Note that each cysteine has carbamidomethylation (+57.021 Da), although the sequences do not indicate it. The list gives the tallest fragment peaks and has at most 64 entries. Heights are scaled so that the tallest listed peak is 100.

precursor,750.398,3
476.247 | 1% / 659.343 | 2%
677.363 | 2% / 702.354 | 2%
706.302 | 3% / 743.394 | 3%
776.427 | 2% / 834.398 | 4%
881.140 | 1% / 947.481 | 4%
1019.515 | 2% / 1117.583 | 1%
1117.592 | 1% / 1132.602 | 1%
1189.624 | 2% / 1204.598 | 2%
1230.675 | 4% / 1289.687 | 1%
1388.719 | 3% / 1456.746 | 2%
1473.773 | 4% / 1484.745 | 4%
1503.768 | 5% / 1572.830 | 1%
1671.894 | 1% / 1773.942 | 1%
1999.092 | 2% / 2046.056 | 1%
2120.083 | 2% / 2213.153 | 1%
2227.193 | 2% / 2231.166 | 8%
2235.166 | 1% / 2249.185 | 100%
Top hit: KGTQYVVQDLGIIKDDASNGK
Confidence: confident, 99%
Also possible: none found
Modified residues: none
Intensity explained: 74%
Backbone bonds with an ion: 11 of 20
Protein match: T9SS C-terminal target domain-containing protein (D1632_00030, A0A3M7LGI3)
Organism: Chryseobacterium nematophagum
Neutral mass: 2248.172 Da
Peak annotations: 476.247: y5, 706.302: y7, 834.398: y8, 947.481: y9, 1117.583: y11, 1230.675: y12, 1572.830: y15, 1671.894: y16, 677.363: b6, 776.427: b7, 1019.515: b9, 1132.602: b10, 1189.624: b11, 1773.942: b16, 2046.056: b19, 2249.185: p

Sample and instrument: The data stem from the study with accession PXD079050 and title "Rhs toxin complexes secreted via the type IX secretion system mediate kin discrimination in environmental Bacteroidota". Sample from Chryseobacterium nematophagum. Conditions of this sample: material: culture supernatant (secreted proteins); genotype: wild type; time: overnight culture; extract: TCA precipitation. enzyme=trypsin. Note that the instrument was timsTOF HT.